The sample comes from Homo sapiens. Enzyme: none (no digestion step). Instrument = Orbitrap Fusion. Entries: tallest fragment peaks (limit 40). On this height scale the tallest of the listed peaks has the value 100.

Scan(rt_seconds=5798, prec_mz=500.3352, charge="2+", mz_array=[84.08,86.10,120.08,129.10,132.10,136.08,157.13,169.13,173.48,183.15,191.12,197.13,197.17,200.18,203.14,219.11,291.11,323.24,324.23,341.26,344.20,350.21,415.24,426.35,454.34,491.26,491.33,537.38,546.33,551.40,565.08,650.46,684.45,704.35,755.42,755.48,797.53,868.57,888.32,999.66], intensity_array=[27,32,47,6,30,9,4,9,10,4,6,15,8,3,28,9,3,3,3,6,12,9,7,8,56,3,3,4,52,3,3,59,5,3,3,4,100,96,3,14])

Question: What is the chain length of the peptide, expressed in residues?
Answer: 9 residues long.

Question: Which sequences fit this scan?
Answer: KVLIPVFAL, probability 99%

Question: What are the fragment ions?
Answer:
imm(K-NH3): 84.08
imm(L/I): 86.10
imm(F): 120.08
y1: 132.10
internal PV-CO: 169.13
internal FA-CO: 191.12
internal PV: 197.13
a2: 200.18
y2: 203.14
internal FA: 219.11
b3-H2O: 323.24
b3-NH3: 324.23
b3: 341.26
internal PVF: 344.20
y3: 350.21
internal PVFA: 415.24
a4: 426.35
b4: 454.34
precursor-H2O++: 491.33
y5: 546.33
b5: 551.40
b6: 650.46
b7: 797.53
b8: 868.57
precursor: 999.66

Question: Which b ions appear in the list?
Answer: b3, b4, b5, b6, b7 and b8.

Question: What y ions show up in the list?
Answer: y1, y2, y3 and y5.

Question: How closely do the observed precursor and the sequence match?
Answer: With a calculated m/z of 500.3337, the error comes to +3.0 ppm.

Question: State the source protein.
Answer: Integrator complex subunit 11 (INTS11, Q5TA45), residues 234 to 242.